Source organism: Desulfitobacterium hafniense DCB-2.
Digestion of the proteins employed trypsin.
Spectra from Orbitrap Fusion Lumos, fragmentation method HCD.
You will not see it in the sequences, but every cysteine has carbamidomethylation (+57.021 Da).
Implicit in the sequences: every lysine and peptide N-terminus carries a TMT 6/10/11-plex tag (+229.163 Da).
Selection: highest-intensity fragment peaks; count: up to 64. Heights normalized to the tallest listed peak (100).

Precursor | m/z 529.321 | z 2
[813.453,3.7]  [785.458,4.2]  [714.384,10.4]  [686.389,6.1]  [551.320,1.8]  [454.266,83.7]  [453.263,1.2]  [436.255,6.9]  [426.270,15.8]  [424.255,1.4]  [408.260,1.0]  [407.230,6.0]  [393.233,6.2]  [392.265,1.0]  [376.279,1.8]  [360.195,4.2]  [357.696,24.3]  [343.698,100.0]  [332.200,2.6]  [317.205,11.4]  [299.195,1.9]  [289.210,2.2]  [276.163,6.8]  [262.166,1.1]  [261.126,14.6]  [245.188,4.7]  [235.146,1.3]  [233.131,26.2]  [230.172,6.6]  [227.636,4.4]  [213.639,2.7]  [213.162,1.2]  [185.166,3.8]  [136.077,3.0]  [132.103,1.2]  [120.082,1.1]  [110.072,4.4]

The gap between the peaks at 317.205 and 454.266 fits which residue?
Spacing 137.061 -> histidine (H), residue mass 137.059.

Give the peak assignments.
132.103 (y1 +L), 245.188 (y2 +L), 317.205 (b1 +S), 454.266 (b2 +H), 551.320 (b3 +P), 714.384 (b4 +Y), 357.696 (b4++), 813.453 (b5 +V), 407.230 (b5++), 436.255 (b2-H2O), 289.210 (a1), 426.270 (a2), 686.389 (a4), 785.458 (a5), 185.166 (internal VL-CO), 213.162 (internal VL), 233.131 (internal PY-CO), 261.126 (internal PY), 360.195 (internal PYV), 110.072 (Imm-H), 136.077 (Imm-Y), 230.172 (tag ion)

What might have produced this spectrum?
SHPYVLL
Chance of being right: 99%
Other possibilities: none close

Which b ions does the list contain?
b1, b2, b3, b4 and b5.

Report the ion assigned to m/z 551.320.
At m/z 551.320: b3, corresponding to the first 3 residues (SHP), charge 1+.